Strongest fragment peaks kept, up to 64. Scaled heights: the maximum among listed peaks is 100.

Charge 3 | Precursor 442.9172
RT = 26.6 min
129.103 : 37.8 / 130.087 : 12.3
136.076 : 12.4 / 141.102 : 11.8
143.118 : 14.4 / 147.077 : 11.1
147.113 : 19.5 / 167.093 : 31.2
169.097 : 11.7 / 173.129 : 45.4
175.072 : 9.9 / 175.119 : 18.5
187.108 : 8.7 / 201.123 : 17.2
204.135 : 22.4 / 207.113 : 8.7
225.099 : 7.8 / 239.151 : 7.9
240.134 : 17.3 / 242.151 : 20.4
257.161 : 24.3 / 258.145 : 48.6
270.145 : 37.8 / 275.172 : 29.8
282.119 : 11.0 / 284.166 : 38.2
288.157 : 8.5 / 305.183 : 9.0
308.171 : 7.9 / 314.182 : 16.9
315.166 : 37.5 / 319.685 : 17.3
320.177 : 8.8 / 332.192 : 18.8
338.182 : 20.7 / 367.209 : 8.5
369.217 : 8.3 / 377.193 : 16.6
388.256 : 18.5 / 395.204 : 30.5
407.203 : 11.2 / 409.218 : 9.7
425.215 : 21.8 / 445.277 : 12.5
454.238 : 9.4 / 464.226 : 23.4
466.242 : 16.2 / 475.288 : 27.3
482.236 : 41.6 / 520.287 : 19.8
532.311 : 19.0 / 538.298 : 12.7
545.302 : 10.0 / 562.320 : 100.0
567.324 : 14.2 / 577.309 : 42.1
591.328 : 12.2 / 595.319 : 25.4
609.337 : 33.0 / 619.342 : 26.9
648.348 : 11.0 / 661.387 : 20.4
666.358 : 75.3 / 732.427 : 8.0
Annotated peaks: 147.113 = y1 +K; 275.172 = y2 +Q; 388.256 = y3 +I; 475.288 = y4 +S; 562.320 = y5 +S; 661.387 = y6 +V; 732.427 = y7 +A; 201.123 = b2 +SL; 395.204 = b3 +H(+57.02); 482.236 = b4 +S; 595.319 = b5 +I; 666.358 = b6 +A; 129.103 = y1-18; 130.087 = y1-17; 257.161 = y2-18; 258.145 = y2-17; 377.193 = b3-18; 464.226 = b4-18; 577.309 = b5-18; 648.348 = b6-18; 173.129 = a2; 367.209 = a3; 454.238 = a4; 567.324 = a5; 147.077 = int(SS-28); 169.097 = int(VS-18); 175.072 = int(SS); 187.108 = int(VS); 242.151 = int(IQ); 270.145 = int(SSI-18); 282.119 = int(H(+57.02)S); 288.157 = int(SSI); 308.171 = int(LH(+57.02)); 466.242 = int(H(+57.02)SIA)
Proposed sequence: SLH(+57.02)SIAVSSIQK
Match confidence: weak, 55%
Could also be: (+57.02)-SLHSIAVSSIQK - very weak, 15%
Precursor neutral mass: 1325.730 Da

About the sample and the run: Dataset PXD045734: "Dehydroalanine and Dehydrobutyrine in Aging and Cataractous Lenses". In terms of species, the sample is from Homo sapiens. The sample: material: lens fiber cells; extract: urea-insoluble fraction. Digestion: trypsin. Peptides were fragmented with HCD and the spectra were recorded on Q Exactive.